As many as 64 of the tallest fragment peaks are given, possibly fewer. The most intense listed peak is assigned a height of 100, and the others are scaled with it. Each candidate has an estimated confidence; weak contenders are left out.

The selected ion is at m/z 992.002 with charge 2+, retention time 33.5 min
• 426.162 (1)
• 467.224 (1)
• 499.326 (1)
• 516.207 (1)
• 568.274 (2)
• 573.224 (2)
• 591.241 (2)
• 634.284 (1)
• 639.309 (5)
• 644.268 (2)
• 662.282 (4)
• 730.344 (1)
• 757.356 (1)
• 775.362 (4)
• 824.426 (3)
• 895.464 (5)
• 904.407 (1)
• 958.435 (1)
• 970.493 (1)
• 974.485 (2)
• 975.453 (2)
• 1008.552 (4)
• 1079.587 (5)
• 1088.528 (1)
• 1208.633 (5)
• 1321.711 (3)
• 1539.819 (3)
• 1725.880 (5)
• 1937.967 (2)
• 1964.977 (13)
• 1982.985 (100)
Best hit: EQADFAIEALAK(cam)ATYER (low, 45%) or EQADFALEALAK(cam)ATYER (low, 45%)
The sequence fits with Ile and with Leu.
Peak identities (first sequence): 1982.985 [p], 895.464 [y7], 639.309 [y5], 1079.587 [y9], 1725.880 [y15], 1208.633 [y10], 662.282 [b6], 1008.552 [y8], 775.362 [b7], 1539.819 [y13], 824.426 [y6], 1321.711 [y11], 568.274 [y4], 591.241 [b5], 975.453 [b9], 644.268 [b6-H2O], 426.162 [b4-H2O], 757.356 [b7-H2O], 1088.528 [b10], 904.407 [b8], 634.284 [a6], 467.224 [y3]

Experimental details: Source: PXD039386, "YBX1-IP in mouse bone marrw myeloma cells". Sample source (organism): Mus musculus. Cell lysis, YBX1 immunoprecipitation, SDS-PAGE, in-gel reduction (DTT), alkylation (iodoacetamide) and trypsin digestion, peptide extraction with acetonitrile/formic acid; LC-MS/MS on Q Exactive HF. Conditions of this sample: material: bone marrow myeloma cells; treatment: immunoprecipitation with anti-YBX1 antibody; extract: YBX1 immunoprecipitate, in-gel trypsin digest. Protease for the digest: trypsin. Tandem mass spectra were obtained on Q Exactive HF by means of CID fragmentation.